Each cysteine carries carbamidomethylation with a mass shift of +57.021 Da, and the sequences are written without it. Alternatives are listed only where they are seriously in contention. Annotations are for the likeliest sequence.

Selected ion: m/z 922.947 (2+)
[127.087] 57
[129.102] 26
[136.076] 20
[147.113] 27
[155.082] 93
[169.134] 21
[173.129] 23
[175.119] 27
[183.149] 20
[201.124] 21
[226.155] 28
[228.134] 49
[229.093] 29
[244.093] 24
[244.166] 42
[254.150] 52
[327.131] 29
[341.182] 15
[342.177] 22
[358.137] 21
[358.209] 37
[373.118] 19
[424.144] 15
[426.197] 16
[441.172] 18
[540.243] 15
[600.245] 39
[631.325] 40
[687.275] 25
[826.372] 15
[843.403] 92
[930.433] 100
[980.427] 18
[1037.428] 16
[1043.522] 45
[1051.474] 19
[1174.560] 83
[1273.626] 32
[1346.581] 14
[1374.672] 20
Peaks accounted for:
y1 +K 147.113
y2 +P 244.166
y3 +N 358.209
y5 +CL 631.325
y7 +PD 843.403
y8 +S 930.433
y9 +L 1043.522
y10 +M 1174.560
y11 +V 1273.626
y12 +T 1374.672
b2 +IN 228.134
b3 +N 342.177
y1-H2O 129.102
y2-H2O 226.155
y3-NH3 341.182
y7-NH3 826.372
internal TV-CO 173.129
internal TV 201.124
internal NN 229.093
internal NE 244.093
internal NNE 358.137
internal PDC 373.118
internal PDCLN 600.245
Putative peptide: INNETVMLSPDCLNPK
Estimated probability: 99%
Matched intensity: 64% | Bonds covered: 12 of 15 | Precursor neutral mass: 1843.879 Da | Order not shown by the fragments: I1-N2, P10-D11, C12-L13

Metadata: Organisms in this study: Spodoptera frugiperda and Trichoplusia ni. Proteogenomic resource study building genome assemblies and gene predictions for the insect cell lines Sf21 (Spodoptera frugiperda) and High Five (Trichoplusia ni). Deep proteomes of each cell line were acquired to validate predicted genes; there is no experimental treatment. The sample: strain: Sf21; material: cells; extract: tryptic peptides, high pH reversed-phase prefractionated; method: MaxQuant Andromeda peak list, HCD FTMS. The peptides come from proteins digested with trypsin. Multiply charged fragments may be listed at their singly charged m/z, since the data were charge-deconvoluted.